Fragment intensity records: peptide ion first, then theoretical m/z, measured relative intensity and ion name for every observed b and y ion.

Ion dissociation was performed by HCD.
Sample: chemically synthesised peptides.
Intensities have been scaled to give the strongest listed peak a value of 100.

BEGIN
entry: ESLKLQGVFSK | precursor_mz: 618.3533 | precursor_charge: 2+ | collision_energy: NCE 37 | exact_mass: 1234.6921
Peak m/z     I (%)        ion
--------------------------------------
147.113      50           y1+
217.082      25           b2+
234.145      100          y2+
330.166      4            b3+
381.213      79           y3+
453.774      19           y8++
458.261      6            b4+
480.282      9            y4+
510.316      7            y9++
537.303      49           y5+
545.301      4            b10++
553.832      5            y10++
571.345      14           b5+
665.362      30           y6+
699.404      3            b6+
756.425      10           b7+
778.446      67           y7+
855.493      7            b8+
906.541      29           y8+
1002.562     2            b9+
1019.625     5            y9+
END

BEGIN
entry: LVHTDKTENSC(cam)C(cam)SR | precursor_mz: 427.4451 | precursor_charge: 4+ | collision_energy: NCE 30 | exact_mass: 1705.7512
Peak m/z     I (%)        ion
--------------------------------------
175.119      14           y1+
211.594      3            y3++
213.160      5            b2+
262.151      46           y2+
291.610      6            y4++
335.126      3            y5++
350.219      12           b3+
375.856      3            b10+++
422.182      100          y3+
451.266      3            b4+
462.743      4            b8++
498.874      4            y12+++
519.764      4            b9++
531.896      2            y13+++
563.280      12           b10++
566.293      5            b5+
571.240      2            y9++
582.212      21           y4+
669.244      6            y5+
679.277      3            y11++
924.479      2            b8+
END

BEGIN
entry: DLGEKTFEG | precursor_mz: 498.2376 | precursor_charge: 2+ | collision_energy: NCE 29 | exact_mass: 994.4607
Peak m/z     I (%)        ion
--------------------------------------
205.082      6            y2+
229.118      57           b2+
286.140      10           b3+
352.150      2            y3+
415.182      4            b4+
440.724      3            y8++
453.198      3            y4+
460.722      1            b8++
543.277      2            b5+
581.293      13           y5+
644.325      7            b6+
710.336      6            y6+
767.357      100          y7+
791.393      11           b7+
920.436      2            b8+
END

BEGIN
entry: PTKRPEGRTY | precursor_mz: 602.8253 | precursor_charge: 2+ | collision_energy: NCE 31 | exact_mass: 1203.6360
Peak m/z     I (%)        ion
--------------------------------------
182.081      18           y1+
199.108      12           b2+
283.129      8            y2+
327.203      10           b3+
439.728      7            y7++
461.764      44           b8++
483.304      26           b4+
496.251      53           y4+
503.775      24           y8++
512.288      23           b9++
554.299      5            y9++
709.399      38           b6+
722.347      100          y6+
END

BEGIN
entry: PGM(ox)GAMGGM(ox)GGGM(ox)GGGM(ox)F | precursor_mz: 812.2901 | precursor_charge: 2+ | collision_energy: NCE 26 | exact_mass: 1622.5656
Peak m/z     I (%)        ion
--------------------------------------
155.081      11           b2+
166.086      18           y1+
302.117      23           b3+
313.122      92           y2+
370.143      44           y3+
427.165      15           y4+
430.175      42           b5+
484.186      58           y5+
561.216      100          b6+
618.237      26           b7+
631.221      19           y6+
675.259      23           b8+
688.243      35           y7+
745.264      18           y8+
802.286      60           y9+
822.294      90           b9+
879.316      18           b10+
936.337      34           b11+
993.359      34           b12+
1063.364     55           y12+
1140.394     74           b13+
1194.405     16           y13+
1197.416     40           b14+
1254.437     26           b15+
1311.458     56           b16+
END